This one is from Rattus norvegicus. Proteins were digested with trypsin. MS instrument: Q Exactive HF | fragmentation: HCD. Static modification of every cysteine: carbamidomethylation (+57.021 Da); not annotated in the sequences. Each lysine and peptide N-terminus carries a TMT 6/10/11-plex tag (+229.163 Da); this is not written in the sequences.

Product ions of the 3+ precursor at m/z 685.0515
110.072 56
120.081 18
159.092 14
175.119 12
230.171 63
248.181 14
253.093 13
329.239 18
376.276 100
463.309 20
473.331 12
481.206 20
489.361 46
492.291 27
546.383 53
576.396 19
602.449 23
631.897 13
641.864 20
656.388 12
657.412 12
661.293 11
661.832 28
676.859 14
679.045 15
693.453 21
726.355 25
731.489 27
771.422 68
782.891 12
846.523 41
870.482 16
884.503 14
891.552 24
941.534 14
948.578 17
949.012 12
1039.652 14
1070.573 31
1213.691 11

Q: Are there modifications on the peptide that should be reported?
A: No, nothing to report.

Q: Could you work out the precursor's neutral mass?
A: Neutral mass: 2052.133 Da; formula: (m/z − 1.00728) × 3.

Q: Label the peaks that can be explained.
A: 376.276 y1; 489.361 y2; 602.449 y3; 731.489 y4; 846.523 y5; 492.291 y6++; 641.864 y9++; 656.388 b4; 771.422 b5; 884.503 b6; 941.534 b7; 1070.573 b8; 661.832 b10++; 726.355 b11++; 782.891 b12++; 679.045 p-H2O+++; 253.093 HD internal; 110.072 Imm-H; 230.171 cleaved tag

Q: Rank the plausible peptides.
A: ANLQDIGEHDELLK
Probability correct: 0.99

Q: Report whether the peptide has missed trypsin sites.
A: Zero missed sites.